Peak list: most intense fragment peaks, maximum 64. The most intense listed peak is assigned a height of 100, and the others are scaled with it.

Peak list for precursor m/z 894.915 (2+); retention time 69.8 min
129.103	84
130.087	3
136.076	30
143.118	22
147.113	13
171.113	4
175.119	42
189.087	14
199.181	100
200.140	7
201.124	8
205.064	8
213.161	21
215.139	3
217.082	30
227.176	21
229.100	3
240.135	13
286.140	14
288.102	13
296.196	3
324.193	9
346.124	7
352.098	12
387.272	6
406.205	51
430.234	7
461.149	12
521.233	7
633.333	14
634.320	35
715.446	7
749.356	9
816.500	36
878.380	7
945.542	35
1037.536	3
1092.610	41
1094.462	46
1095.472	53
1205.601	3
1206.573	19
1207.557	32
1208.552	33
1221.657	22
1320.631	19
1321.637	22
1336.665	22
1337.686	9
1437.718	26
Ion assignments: 175.119 y(1), 387.272 y(3), 715.446 y(6), 816.500 y(7), 945.542 y(8), 1092.610 y(9), 1221.657 y(10), 1336.665 y(11), 1437.718 y(12), 205.064 b(2), 352.098 b(3), 288.102 b(3)-CH4SO, 346.124 internal-TDE
First choice: M[+15.9949]GM[+15.9949]TDEFETSLQVLR (99%)
Calculated mass: 1787.8070 Da; Cleavages seen: 10 of 14; Residues whose order the peaks leave open: M1-G2, S10-Q12, V13-L14

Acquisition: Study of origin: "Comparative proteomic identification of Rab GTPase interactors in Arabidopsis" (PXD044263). The sample material stems from Arabidopsis thaliana. Sample conditions: strain: Col-0; material: roots; treatment: naphthyl acetic acid; dose: 5 µM; time: 3 days after treatment (17 days growth); medium: 0.3x Murashige and Skoog, 1% sucrose, liquid; extract: anti-GFP co-immunoprecipitation of crosslinked microsomes. Enzymatic digestion was performed using trypsin. Instrument used: Q Exactive.